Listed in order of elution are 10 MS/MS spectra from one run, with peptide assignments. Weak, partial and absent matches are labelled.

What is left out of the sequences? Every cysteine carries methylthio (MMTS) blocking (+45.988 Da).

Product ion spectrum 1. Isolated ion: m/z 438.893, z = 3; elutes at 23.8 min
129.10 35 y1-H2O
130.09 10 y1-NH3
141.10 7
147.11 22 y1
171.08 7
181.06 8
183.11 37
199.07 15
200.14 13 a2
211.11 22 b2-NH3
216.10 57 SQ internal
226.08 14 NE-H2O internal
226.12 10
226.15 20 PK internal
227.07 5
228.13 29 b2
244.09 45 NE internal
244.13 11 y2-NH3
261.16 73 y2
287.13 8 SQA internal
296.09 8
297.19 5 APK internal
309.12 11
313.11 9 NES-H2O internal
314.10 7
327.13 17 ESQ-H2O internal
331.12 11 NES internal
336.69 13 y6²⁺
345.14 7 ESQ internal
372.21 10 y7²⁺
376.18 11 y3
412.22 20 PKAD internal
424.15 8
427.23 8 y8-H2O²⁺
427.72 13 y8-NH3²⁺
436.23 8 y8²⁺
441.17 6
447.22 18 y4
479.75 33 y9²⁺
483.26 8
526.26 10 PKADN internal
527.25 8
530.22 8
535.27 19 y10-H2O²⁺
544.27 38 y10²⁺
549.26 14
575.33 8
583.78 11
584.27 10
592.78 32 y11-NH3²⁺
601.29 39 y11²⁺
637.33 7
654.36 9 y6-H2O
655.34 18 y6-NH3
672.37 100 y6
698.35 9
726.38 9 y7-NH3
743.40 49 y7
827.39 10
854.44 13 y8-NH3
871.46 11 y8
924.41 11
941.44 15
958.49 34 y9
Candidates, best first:
1. LNESQAPKADNK	high, 99%
Mods: none; Elemental formula: C54H91N17O21; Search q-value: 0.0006; Organism: Staphylococcus aureus; Order not shown by the fragments: P7-K8

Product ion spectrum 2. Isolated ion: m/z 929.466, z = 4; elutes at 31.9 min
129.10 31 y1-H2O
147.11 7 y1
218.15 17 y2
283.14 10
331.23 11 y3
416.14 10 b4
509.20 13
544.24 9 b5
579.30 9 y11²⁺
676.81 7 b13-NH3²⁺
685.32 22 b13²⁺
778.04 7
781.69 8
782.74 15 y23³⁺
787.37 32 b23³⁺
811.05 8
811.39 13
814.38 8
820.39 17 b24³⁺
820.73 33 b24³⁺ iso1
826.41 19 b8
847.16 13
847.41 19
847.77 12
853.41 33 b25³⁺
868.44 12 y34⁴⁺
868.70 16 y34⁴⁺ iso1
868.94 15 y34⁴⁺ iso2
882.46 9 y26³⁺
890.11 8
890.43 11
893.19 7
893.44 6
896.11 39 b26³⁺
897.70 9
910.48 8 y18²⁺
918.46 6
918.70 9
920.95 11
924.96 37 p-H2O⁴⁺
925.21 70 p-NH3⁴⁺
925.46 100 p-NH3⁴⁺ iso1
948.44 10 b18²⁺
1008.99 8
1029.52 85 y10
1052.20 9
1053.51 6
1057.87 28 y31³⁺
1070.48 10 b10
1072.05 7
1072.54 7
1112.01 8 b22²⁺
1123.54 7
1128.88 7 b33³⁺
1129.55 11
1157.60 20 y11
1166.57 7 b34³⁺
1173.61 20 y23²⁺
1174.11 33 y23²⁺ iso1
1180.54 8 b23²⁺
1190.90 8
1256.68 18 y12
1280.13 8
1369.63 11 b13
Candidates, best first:
1. EDGNKPGKEDGNKPGKEDGNGVHVVKPGDTVNDIAK	fairly high, 90%
Mods: none; Elemental formula: C155H252N48O58; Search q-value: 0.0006; Organism: Staphylococcus aureus; Order not shown by the fragments: E1-D2, G3-N4, P6-K8, E9-D10, G11-K13, P14-D18, G19-V22, P27-D33

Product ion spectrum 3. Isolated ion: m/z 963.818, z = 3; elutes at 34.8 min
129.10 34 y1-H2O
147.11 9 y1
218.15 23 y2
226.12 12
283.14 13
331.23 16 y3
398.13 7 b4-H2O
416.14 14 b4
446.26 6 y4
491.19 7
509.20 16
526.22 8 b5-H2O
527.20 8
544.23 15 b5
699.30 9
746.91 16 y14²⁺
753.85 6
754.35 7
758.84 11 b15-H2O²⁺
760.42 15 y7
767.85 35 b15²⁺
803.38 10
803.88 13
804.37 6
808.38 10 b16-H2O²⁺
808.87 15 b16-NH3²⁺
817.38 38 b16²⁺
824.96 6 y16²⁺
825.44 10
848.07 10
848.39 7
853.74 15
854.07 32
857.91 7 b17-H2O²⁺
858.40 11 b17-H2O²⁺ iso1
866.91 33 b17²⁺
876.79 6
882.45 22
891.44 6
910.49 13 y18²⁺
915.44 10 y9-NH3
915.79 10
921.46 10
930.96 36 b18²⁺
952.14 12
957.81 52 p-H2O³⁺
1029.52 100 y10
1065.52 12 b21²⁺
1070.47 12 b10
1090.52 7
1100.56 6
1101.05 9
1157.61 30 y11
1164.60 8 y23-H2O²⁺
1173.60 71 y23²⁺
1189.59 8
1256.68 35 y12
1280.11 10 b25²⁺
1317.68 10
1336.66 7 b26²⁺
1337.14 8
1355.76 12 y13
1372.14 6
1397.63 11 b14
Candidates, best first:
1. EDGNKPGKEDGNGVHVVKPGDTVNDIAK	high, 99%
Mods: none; Elemental formula: C121H197N37O45; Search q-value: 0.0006; Organism: Staphylococcus aureus; Order not shown by the fragments: E1-N4, P6-D10, G11-N12, G13-V14, P19-D21, T22-N24

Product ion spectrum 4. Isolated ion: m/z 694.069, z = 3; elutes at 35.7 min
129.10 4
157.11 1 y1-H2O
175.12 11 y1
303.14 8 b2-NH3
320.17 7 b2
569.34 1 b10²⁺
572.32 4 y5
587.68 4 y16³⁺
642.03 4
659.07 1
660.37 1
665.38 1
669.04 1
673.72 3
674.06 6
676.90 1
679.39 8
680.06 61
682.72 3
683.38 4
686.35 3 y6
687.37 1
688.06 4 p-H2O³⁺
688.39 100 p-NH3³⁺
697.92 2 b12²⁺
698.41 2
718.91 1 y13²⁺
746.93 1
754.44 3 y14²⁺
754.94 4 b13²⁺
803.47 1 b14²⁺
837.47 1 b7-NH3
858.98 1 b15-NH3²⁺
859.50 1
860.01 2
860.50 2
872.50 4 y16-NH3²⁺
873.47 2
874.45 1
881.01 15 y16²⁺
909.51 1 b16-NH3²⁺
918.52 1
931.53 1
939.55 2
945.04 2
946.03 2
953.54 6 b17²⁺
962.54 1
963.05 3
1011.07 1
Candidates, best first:
1. YRPRAPIIAVTRNPQTAR	fairly high, 90%
Mods: none; Elemental formula: C91H154N32O24; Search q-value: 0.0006; Organism: Homo sapiens; Order not shown by the fragments: Y1-R2, P3-R4, P6-V10, T11-R12, Q15-A17

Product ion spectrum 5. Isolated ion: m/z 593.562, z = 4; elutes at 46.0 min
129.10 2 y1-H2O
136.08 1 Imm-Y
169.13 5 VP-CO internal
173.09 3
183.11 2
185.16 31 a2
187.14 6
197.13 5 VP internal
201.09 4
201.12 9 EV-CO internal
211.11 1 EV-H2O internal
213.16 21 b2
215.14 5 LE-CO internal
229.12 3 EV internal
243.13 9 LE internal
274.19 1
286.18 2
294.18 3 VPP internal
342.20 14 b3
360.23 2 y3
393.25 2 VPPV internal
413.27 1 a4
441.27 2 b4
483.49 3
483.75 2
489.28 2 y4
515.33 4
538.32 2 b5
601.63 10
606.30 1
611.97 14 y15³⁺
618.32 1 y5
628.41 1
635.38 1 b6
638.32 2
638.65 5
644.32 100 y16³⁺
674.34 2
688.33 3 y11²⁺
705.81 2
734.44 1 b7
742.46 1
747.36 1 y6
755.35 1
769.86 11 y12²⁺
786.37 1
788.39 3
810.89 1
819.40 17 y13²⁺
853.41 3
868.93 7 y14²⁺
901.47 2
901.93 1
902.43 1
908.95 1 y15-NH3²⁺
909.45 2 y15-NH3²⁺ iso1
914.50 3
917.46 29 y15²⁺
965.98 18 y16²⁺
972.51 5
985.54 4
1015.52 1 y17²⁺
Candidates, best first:
1. VLEVPPVVYSRQEQEEEGRK	high, 99%
Mods: none; Elemental formula: C103H167N29O35; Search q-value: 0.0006; Organism: Homo sapiens; Order not shown by the fragments: V1-L2, S10-Q14, G18-K20

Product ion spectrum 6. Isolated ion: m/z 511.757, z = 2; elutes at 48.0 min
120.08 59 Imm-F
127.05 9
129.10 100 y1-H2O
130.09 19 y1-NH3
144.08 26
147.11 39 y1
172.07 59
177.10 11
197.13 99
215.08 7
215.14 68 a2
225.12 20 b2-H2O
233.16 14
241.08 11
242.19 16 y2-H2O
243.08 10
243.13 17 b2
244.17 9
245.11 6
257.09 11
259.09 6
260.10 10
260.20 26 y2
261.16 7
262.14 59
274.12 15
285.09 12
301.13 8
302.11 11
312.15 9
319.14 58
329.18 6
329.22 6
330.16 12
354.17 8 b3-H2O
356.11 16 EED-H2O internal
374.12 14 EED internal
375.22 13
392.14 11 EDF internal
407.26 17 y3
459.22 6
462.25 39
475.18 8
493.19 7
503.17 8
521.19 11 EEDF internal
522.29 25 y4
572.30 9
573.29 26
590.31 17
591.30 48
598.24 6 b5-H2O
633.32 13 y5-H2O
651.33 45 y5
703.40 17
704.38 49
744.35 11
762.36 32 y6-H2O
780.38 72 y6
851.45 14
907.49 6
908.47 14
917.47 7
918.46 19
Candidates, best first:
1. ELEEDFIK	high, 98%
Mods: none; Elemental formula: C46H71N9O17; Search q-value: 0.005; Organism: Homo sapiens; Order not shown by the fragments: E1-L2

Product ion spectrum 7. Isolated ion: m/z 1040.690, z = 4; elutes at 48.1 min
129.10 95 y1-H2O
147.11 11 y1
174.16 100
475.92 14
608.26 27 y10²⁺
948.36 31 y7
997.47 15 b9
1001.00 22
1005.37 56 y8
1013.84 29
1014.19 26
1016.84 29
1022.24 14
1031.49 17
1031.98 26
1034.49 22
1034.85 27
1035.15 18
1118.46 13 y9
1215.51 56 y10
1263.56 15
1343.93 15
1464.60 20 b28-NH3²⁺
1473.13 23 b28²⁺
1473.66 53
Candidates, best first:
1. QEKPVNGEDKGDSGVDTQNSEGNADEEDPLGPNCYYDK	low, 60%

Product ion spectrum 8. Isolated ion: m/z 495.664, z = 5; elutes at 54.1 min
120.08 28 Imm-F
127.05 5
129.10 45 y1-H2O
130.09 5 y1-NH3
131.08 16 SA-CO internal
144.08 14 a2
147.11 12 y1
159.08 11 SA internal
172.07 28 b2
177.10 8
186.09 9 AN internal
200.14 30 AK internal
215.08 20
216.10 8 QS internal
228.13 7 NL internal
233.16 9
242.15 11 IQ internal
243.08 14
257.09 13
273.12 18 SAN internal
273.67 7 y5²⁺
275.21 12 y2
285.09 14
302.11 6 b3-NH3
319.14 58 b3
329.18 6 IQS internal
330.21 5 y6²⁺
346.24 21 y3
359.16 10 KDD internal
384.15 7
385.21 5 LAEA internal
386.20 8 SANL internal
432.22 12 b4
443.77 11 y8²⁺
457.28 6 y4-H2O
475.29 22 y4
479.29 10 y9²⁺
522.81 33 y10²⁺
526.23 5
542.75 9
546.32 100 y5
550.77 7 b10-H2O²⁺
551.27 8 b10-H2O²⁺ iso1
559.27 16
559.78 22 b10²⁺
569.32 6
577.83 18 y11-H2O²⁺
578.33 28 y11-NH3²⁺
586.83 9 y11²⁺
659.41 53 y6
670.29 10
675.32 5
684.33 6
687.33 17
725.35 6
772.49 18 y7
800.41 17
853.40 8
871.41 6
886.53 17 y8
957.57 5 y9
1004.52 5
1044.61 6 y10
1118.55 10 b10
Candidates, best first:
1. NGFIQSLKDDPSQSANLLAEAKK	high, 99%
Mods: none; Elemental formula: C107H176N30O37; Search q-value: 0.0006; Organism: Staphylococcus aureus; Order not shown by the fragments: N1-G2, Q5-D10, P11-S12

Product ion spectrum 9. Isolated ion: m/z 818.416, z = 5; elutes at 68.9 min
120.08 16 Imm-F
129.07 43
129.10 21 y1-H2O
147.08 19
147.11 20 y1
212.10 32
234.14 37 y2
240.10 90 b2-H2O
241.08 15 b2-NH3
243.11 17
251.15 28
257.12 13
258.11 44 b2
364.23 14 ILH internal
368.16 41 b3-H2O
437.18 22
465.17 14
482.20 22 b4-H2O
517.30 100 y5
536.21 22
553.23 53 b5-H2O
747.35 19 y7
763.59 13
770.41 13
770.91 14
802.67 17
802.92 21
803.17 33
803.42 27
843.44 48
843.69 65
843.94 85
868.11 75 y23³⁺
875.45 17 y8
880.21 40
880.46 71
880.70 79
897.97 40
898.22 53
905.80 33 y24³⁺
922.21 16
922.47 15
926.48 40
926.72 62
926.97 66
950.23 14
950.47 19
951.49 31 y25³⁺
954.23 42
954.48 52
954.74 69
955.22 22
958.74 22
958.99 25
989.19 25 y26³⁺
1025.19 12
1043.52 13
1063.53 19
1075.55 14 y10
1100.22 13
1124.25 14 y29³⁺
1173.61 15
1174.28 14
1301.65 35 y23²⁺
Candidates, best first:
1. EQQNAFYEILHLPNLTEEQRNGFIQSLKDDPSVSK	fairly high, 90%
Mods: none; Elemental formula: C180H279N49O60; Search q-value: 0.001; Organism: Staphylococcus aureus; Order not shown by the fragments: E1-Q2, Q3-F6, Y7-I9, P13-Q25, S26-L27, P31-V33

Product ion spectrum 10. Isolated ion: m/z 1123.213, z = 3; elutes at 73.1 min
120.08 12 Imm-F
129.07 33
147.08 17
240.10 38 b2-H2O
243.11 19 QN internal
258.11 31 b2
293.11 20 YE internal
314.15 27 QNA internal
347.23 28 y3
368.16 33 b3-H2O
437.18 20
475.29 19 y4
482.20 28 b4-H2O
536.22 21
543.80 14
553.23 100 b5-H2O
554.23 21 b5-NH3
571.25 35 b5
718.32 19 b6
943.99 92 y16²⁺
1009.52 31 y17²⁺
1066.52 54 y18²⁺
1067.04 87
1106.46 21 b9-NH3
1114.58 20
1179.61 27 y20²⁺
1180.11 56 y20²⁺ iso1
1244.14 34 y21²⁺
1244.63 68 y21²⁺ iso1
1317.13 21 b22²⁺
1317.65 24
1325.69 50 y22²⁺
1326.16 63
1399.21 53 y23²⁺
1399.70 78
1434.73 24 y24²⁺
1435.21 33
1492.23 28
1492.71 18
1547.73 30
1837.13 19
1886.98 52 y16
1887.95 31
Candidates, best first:
1. EQQNAFYEILNMPNLNEEQRNGFIQSLK	fairly high, 90%
Mods: none; Elemental formula: C147H227N41O48S; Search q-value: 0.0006; Organism: Staphylococcus aureus; Order not shown by the fragments: E1-Q2, Q3-N4, P13-G22, F23-I24, S26-K28

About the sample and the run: The sample was taken from Homo sapiens. The study asks how hydrogen sulfide alters pyruvate kinase M2 oligomerization and activity in cancer cells. Endogenous PKM2 was immunoprecipitated from NaHS-treated MDA-MB-231 cells after MMTS blocking, then analysed for cysteine sulfhydration sites by LC-MS/MS. The sample: strain: MDA-MB-231; material: cell lysate; treatment: sodium hydrosulfide (NaHS); dose: 100 nM for 30 min; extract: anti-PKM2 immunoprecipitation. The proteins had been digested by trypsin. The peptide ions were fragmented by HCD.